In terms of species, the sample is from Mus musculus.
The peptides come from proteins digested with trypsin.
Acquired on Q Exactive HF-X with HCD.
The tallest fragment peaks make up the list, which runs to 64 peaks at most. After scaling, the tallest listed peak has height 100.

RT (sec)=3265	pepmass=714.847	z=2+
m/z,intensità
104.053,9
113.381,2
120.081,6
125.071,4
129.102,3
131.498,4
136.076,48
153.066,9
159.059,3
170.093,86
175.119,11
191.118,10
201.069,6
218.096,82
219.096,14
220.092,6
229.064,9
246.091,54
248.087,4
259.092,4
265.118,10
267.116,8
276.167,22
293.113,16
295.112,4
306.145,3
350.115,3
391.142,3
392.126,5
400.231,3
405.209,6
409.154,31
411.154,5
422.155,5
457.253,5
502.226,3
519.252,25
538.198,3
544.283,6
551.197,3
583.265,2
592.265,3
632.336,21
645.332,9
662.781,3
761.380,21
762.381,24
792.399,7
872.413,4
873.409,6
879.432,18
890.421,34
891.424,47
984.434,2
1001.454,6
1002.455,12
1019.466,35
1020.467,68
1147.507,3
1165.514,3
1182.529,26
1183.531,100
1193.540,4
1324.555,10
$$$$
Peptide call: no peptide assigned
Observed mass: 1427.679 Da